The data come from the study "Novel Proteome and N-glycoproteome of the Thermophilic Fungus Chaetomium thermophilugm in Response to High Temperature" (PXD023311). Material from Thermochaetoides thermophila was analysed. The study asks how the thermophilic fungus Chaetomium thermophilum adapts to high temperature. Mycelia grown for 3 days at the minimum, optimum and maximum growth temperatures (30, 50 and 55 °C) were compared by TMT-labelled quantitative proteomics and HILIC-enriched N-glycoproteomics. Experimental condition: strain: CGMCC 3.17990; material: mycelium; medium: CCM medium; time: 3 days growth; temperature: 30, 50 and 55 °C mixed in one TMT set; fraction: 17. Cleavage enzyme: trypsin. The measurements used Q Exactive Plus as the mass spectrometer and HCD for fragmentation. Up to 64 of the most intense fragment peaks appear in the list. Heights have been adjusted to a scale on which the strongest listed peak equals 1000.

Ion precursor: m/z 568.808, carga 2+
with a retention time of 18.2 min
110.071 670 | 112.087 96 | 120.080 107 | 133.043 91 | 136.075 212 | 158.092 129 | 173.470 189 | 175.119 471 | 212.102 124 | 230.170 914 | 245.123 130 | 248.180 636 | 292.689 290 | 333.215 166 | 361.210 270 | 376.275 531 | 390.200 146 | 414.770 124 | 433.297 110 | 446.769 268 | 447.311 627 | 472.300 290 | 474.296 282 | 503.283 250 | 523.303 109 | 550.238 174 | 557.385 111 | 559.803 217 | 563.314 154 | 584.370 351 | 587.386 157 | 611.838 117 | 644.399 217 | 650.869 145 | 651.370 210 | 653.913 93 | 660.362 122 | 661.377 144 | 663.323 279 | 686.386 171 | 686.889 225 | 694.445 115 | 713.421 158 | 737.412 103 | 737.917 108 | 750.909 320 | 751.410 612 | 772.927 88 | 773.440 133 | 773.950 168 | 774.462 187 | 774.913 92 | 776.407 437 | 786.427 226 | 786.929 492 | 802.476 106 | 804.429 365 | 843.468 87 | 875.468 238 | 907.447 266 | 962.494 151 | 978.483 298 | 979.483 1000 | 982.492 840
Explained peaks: tag ion = 230.170 | y1 = 175.119 | y7 = 776.407 | b5 = 804.429 | b2 = 474.296 | y6 = 663.323 | b1 = 361.210 | b6 = 875.468 | precursor-H2O^2 = 559.803 | b4 = 644.399 | y5 = 550.238 | a1 = 333.215 | b7 = 962.494 | y2-NH3 = 245.123 | y1-NH3 = 158.092 | imm. R-NH3 = 112.087 | imm. C(cam) = 133.043
Proposed sequence: [+229.1629]-MILGC[+57.0215]ASR
Reliability: secure, 99%
Next best: -
Modified residues: a TMT 6/10/11-plex tag on the N-terminus and carbamidomethylation on C5
Theoretical neutral mass: 1135.6045 Da
Bonds covered: 7 of 7
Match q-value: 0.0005
Source protein: Raptor N-terminal CASPase-like domain-containing protein (CTHT_0014610, G0S1S2)
Species: Chaetomium thermophilum
Measured neutral mass: 1135.601 Da
Order taken from the database: none